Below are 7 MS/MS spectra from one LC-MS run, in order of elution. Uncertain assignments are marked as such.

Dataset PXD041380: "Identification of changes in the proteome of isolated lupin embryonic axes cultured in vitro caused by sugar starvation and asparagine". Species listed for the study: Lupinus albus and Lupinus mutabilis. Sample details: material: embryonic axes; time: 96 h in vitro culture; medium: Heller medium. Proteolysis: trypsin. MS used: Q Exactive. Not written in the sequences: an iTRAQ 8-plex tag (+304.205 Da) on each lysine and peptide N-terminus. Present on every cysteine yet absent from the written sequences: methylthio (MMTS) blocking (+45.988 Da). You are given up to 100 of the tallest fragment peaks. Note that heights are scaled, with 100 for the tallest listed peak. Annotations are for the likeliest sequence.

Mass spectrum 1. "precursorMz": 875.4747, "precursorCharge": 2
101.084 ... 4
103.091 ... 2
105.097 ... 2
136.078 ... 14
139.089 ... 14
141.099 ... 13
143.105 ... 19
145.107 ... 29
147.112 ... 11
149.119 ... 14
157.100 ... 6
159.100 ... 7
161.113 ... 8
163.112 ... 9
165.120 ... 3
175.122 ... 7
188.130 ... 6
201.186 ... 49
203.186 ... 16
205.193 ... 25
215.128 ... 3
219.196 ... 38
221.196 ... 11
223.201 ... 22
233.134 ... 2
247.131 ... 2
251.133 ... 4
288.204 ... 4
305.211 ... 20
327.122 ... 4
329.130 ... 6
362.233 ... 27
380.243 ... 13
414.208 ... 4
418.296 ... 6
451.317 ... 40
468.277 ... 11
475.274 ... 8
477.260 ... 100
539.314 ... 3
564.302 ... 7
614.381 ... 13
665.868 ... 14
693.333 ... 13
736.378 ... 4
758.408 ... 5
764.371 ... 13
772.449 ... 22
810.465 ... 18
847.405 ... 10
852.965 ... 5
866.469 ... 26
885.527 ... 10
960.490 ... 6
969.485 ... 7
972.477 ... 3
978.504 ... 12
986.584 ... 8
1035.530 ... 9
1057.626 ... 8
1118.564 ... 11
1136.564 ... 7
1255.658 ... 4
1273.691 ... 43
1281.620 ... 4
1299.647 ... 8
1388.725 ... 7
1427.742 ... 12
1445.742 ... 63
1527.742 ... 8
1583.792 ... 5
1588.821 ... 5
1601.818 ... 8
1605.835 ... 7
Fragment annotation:
mz,ion
136.078,imm. Y
305.211,whole tag
362.233,b1
451.317,y1
477.260,b2
614.381,y2
693.333,b4
736.378,a5
764.371,b5
772.449,y4
847.405,b6-H2O
866.469,precursor-H2O++
885.527,y5
960.490,b7-H2O
978.504,b7
986.584,y6
1035.530,b8
1057.626,y7
1118.564,b9-H2O
1136.564,b9
1273.691,y9
1281.620,b10-H2O
1299.647,b10
1388.725,y10
Candidates:
  GN[Deamidated]SEATLGTYK, confident, 99%
Explained intensity: 44%; Bond coverage: 9 of 10

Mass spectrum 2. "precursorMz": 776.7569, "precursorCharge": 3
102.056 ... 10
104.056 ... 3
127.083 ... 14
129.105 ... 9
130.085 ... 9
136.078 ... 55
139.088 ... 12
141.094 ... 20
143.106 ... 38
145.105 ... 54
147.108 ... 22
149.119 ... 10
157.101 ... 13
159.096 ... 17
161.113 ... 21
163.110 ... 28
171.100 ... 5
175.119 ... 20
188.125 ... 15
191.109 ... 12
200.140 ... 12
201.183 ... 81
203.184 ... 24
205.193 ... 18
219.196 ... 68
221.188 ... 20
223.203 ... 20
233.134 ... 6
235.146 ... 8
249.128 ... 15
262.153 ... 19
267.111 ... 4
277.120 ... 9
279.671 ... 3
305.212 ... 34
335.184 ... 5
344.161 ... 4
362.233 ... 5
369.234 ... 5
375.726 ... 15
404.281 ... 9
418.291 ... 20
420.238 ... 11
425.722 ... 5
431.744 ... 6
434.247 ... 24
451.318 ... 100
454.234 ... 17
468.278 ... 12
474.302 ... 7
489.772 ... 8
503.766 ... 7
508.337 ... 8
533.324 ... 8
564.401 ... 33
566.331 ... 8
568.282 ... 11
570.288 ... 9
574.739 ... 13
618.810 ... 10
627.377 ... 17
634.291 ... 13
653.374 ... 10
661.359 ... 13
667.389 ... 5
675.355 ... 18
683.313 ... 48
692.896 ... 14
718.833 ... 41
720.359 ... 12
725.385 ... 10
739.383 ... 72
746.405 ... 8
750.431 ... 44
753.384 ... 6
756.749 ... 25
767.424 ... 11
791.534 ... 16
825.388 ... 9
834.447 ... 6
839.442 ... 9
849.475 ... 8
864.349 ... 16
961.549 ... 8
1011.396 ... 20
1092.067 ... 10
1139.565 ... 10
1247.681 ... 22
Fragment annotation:
mz,ion
102.056,imm. E
305.212,whole tag
451.318,y1
570.288,b7++
618.810,b8++
653.374,y3
675.355,b9++
739.383,b10++
750.431,y4
1139.565,b7
Candidates:
  EERDTFGPIQVPSDK isolated at M+2, confident, 99%
Explained intensity: 20%; Bond coverage: 7 of 14

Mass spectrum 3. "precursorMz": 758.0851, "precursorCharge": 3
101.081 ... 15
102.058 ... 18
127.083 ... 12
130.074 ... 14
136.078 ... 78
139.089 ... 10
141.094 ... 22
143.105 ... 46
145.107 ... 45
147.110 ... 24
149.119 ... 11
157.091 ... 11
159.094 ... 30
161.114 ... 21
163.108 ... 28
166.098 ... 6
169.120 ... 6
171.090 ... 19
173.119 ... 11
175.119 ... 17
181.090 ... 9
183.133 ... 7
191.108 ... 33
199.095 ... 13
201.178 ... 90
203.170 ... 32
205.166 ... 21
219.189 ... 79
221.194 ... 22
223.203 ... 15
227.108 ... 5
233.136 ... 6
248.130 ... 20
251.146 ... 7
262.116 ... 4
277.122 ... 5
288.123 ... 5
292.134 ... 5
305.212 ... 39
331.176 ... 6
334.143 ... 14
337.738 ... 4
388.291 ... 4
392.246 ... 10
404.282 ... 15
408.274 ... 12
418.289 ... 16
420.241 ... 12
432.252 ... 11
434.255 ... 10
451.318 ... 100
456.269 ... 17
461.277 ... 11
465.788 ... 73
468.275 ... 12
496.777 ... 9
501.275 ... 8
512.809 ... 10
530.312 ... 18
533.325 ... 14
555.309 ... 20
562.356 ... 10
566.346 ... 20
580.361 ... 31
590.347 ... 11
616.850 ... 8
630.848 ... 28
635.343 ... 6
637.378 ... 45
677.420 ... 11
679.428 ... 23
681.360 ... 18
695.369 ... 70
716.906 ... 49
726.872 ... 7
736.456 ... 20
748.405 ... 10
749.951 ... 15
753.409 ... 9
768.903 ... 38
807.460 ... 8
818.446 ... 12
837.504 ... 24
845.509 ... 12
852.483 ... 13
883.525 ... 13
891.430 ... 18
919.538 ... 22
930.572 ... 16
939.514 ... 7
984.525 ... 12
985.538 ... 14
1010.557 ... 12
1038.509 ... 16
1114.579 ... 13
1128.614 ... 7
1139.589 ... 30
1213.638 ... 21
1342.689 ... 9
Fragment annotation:
mz,ion
305.212,whole tag
408.274,b4++
451.318,y1
465.788,b5++
530.312,b6++
566.346,y2
630.848,b8++
637.378,y3
695.369,b9++
736.456,y4
768.903,b10++
818.446,b11++
883.525,y5
930.572,b5
1128.614,b7-H2O
1213.638,y8
1342.689,y9
Candidates:
  RQLLN[Deamidated]ESNEFVADK, probable, 90%
  RQ[Deamidated]LLNESNEFVADK, unlikely, 10%
The site of the modification is ambiguous.
Explained intensity: 27%; Bond coverage: 9 of 13

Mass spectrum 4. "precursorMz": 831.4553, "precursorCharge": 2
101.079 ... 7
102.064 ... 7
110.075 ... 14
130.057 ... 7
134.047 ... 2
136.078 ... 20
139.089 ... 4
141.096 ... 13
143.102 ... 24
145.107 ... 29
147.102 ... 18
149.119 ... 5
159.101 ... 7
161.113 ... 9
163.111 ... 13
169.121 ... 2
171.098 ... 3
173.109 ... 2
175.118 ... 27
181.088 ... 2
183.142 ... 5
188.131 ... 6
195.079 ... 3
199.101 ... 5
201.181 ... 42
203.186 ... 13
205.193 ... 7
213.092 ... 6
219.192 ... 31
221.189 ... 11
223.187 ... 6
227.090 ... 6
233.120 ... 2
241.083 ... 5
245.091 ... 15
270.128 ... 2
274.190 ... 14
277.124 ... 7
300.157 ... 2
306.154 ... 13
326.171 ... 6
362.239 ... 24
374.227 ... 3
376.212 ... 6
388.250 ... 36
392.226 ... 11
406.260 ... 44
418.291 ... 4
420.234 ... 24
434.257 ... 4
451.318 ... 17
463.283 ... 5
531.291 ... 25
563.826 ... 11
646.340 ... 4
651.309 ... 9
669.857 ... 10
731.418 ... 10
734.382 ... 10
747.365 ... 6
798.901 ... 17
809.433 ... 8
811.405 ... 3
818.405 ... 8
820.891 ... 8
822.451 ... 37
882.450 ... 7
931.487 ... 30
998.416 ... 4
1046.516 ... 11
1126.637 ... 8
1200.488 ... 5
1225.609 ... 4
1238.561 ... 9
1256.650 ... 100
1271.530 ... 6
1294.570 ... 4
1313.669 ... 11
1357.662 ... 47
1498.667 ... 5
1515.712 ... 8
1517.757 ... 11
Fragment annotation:
mz,ion
175.118,y1
274.190,y2
300.157,int(DLA)
326.171,int(PLD)
406.260,b1
531.291,y4
731.418,b4
747.365,y6
818.405,y7
822.451,precursor-H2O++
931.487,y8
1046.516,y9
1256.650,y11
Candidates:
  TPLDLATN[Deamidated]QEVR, probable, 95%
Explained intensity: 31%; Bond coverage: 8 of 11

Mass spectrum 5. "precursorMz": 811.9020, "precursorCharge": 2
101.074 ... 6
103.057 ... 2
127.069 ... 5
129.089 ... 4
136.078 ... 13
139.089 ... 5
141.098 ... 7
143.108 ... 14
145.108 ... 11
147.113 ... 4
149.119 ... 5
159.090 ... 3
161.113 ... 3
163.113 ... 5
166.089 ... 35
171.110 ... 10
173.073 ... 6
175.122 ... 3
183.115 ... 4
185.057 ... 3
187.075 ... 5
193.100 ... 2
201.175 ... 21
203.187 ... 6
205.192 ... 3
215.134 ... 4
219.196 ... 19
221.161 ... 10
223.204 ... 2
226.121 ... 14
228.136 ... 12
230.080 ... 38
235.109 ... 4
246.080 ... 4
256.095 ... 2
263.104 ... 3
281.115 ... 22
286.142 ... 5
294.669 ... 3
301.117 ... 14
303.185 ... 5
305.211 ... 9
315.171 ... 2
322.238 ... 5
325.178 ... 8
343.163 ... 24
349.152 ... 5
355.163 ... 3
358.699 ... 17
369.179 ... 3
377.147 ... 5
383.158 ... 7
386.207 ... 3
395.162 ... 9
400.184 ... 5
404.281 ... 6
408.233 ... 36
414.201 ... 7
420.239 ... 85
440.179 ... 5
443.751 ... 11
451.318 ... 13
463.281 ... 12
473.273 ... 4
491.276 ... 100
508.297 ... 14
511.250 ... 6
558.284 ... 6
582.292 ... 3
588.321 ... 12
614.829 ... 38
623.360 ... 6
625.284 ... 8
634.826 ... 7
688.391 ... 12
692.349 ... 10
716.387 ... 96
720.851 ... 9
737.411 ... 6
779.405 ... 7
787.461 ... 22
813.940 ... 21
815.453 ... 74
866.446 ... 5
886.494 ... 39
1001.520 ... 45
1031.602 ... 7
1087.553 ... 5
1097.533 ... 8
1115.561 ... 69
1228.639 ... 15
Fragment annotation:
mz,ion
166.089,y1
228.136,int(QV)
263.104,y2-H2O
281.115,y2
305.211,whole tag
343.163,int(DNL)
377.147,y4-H2O
395.162,y4
400.184,int(VADN)
414.201,int(QVAD)
420.239,b1
463.281,a2
473.273,b2-H2O
491.276,b2
511.250,int(PQVAD)
588.321,b3
688.391,a4
716.387,b4
787.461,a5
815.453,b5
886.494,b6
1001.520,b7
1115.561,b8
1228.639,b9
Candidates:
  DAPQVADNLGGDF, confident, 99%
Explained intensity: 56%; Bond coverage: 11 of 12

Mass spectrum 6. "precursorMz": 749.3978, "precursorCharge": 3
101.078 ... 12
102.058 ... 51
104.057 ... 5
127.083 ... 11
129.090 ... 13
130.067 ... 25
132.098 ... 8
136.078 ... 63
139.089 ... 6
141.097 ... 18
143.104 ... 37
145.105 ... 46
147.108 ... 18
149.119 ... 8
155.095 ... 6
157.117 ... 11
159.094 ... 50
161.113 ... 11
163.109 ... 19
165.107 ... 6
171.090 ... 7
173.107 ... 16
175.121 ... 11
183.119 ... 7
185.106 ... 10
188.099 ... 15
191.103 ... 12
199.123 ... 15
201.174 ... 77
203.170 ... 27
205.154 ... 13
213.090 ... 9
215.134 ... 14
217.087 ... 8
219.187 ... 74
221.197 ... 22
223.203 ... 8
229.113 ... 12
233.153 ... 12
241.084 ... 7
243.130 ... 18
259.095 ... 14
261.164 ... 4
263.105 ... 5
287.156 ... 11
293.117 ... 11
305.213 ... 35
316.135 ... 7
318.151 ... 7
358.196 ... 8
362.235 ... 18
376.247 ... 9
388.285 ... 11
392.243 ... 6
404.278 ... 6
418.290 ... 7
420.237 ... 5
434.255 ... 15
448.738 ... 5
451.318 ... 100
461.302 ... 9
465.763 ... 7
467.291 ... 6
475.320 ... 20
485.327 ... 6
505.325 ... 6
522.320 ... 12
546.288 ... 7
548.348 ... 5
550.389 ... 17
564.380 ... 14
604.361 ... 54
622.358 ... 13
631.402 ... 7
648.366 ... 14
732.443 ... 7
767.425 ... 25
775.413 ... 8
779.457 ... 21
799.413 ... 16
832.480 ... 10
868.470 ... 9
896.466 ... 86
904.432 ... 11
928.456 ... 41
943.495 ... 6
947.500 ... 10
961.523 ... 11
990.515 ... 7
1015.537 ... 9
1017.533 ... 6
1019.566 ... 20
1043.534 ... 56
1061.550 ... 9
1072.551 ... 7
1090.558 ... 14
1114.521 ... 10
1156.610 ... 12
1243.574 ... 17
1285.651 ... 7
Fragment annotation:
mz,ion
136.078,imm. Y
305.213,whole tag
362.235,b1
451.318,y1
475.320,b2
604.361,b3
767.425,b4
832.480,y5
868.470,a5
896.466,b5
961.523,y6
1015.537,a6
1043.534,b6
1072.551,y7-H2O
1090.558,y7
1156.610,b7
1285.651,b8
Candidates:
  GIEYEFLEEN[Ammonia-loss]LGNK, possible, 40%
  GIEYEFLEENLGN[Ammonia-loss]K, unlikely, 35%
The site of the modification is ambiguous.

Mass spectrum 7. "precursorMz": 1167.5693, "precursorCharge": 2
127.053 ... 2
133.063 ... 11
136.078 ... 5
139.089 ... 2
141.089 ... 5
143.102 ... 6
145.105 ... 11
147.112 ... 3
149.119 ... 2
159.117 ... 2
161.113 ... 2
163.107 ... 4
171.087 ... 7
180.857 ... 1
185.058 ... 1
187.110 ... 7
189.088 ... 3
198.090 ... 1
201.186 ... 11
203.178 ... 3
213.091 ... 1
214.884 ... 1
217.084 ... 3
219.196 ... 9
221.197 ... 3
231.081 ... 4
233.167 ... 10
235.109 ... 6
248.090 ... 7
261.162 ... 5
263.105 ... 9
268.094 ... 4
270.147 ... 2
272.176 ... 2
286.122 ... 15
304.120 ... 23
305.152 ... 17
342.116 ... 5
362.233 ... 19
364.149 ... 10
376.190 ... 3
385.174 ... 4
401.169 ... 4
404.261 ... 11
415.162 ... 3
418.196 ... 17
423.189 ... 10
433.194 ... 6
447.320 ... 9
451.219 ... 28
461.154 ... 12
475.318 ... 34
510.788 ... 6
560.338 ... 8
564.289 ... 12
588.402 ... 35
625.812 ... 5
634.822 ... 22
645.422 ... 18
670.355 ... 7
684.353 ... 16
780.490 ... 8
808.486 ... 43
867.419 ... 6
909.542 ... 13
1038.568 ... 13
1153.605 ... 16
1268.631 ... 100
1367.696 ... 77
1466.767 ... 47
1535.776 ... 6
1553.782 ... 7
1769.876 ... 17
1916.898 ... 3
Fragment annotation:
mz,ion
133.063,y1
136.078,imm. Y
189.088,int(ST)
217.084,int(TD)
233.167,int(FI-CO)
248.090,y2
261.162,int(FI)
362.233,b1
364.149,int(TDF)
401.169,y4-NH3
418.196,y4
447.320,a2
461.154,int(TEDD)
475.318,b2
588.402,b3
645.422,b4
780.490,a5
808.486,b5
909.542,b6
1038.568,b7
1153.605,b8
1268.631,b9
1367.696,b10
1466.767,b11
1535.776,b12-H2O
1553.782,b12
1769.876,b14
Candidates:
  GILGYTEDDVVSTDFIGDN, confident, 99%
Explained intensity: 63%; Bond coverage: 16 of 18